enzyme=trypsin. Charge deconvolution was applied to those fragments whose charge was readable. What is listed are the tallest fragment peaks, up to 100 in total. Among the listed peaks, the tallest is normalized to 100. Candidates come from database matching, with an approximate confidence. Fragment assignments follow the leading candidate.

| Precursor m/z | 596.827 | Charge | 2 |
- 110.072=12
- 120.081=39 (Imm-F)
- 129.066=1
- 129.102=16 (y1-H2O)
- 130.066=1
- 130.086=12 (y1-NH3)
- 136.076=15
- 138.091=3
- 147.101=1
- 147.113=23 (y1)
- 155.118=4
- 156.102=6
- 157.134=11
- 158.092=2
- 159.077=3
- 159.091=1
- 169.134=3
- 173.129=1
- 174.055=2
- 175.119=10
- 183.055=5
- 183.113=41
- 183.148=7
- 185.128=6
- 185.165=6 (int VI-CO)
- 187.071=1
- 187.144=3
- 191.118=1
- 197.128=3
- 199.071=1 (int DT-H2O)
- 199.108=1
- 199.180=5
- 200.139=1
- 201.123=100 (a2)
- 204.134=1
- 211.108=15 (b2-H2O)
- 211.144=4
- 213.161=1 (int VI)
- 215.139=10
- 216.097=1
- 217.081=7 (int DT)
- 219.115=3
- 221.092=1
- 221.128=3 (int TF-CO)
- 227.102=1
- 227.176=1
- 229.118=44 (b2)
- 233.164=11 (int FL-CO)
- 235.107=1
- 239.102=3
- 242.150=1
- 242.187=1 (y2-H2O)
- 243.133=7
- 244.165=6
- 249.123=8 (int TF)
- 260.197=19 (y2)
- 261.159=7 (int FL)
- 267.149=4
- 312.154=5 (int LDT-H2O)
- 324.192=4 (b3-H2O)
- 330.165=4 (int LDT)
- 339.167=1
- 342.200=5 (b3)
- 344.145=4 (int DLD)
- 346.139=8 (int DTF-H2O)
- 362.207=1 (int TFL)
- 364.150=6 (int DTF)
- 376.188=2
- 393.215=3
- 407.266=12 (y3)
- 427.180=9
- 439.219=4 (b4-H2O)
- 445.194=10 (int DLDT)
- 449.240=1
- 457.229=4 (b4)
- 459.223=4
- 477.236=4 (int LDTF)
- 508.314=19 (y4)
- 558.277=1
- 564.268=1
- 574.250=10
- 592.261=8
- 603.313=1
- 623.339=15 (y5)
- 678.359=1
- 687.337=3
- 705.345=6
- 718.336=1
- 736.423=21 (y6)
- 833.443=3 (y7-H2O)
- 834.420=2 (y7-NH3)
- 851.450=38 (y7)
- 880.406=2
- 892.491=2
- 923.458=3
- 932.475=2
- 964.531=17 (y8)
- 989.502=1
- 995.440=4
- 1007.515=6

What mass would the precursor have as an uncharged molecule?
Mass (neutral) 1191.639 Da, computed as (m/z − 1.00728) × 2.

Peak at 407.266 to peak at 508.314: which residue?
Taking the difference yields 101.048, in agreement with threonine (T), residue mass 101.048.

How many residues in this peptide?
Length: 10 residues.

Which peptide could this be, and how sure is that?
EVIDLDTFLK
P(correct): 99%

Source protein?
SFRICE_019474 (Tsg101, A0A1V0JHU5, Spodoptera frugiperda), residues 367 to 376 (not unique: other genes encoding it, 1).

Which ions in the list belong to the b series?
b2, b3 and b4.